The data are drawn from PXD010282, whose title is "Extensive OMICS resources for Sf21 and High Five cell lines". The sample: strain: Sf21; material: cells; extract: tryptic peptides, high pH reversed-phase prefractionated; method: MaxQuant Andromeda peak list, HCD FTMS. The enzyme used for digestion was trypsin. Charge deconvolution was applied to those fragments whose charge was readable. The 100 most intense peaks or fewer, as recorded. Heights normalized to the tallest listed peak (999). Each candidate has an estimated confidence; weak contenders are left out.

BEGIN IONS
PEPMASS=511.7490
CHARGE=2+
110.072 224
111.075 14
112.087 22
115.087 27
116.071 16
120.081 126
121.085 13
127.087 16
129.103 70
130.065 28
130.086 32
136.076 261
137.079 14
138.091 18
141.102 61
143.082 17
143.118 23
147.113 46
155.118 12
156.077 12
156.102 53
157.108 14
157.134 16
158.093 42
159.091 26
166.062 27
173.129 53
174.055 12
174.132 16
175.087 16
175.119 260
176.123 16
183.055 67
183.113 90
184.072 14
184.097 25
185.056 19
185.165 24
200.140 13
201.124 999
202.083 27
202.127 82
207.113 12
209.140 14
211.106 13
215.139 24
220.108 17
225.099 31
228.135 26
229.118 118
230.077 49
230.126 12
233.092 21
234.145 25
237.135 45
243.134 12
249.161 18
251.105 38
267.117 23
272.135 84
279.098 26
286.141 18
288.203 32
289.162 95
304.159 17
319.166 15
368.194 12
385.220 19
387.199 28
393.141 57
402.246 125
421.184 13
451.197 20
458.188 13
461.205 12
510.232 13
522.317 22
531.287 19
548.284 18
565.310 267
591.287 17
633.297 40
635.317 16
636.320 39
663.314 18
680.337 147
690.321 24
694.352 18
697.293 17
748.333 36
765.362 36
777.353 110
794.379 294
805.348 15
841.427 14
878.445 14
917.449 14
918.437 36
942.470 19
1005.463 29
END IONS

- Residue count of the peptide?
  8 amino acid residues.

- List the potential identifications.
  DLNDYINR (0.99)

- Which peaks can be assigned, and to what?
  175.119 y1 | 289.162 y2 | 402.246 y3 | 565.310 y4 | 680.337 y5 | 794.379 y6 | 229.118 b2 | 458.188 b4 | 157.108 y1-H2O | 158.093 y1-NH3 | 272.135 y2-NH3 | 385.220 y3-NH3 | 548.284 y4-NH3 | 663.314 y5-NH3 | 777.353 y6-NH3 | 211.106 b2-H2O | 201.124 a2 | 200.140 internal LN-CO | 202.083 internal ND-CO | 228.135 internal LN | 230.077 internal ND | 251.105 internal DY-CO | 279.098 internal DY | 393.141 internal NDY | 112.087 imm(R-NH3) | 136.076 imm(Y) | 137.079 imm(Y) isotope | 176.123 y1 isotope | 202.127 a2 isotope

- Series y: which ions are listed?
  y1, y2, y3, y4, y5 and y6.